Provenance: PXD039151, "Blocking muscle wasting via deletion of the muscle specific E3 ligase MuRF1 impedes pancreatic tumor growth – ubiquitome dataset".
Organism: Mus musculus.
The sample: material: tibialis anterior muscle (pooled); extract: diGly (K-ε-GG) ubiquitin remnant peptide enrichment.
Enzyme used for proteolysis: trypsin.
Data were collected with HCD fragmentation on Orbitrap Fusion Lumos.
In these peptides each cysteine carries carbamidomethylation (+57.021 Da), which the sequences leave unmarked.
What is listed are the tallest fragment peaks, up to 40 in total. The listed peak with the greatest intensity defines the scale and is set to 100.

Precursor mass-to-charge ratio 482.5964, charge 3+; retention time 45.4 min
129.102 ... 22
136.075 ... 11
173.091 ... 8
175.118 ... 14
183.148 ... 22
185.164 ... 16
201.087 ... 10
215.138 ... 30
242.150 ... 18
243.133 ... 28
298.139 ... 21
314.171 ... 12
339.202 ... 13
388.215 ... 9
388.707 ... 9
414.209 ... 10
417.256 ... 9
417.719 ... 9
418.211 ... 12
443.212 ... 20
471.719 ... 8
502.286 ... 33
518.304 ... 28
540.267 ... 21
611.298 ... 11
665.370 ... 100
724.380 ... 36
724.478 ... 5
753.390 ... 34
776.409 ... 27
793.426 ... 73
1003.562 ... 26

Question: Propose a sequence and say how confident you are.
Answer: IEAEPIQFTK(gg)R (99%)

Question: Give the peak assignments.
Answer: 173.091 (internal EA-CO) | 175.118 (y1) | 201.087 (internal EA) | 215.138 (a2) | 242.150 (internal IQ) | 243.133 (b2) | 298.139 (internal AEP) | 314.171 (b3) | 339.202 (internal PIQ) | 388.215 (y5-H2O++) | 388.707 (y5-NH3++) | 417.256 (y2) | 443.212 (b4) | 502.286 (y7++) | 518.304 (y3) | 540.267 (b5) | 665.370 (y4) | 776.409 (y5-NH3) | 793.426 (y5) | 1003.562 (y7)

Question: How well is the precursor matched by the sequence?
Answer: Using the theoretical m/z of 482.5964, one obtains an error of 0.0 ppm.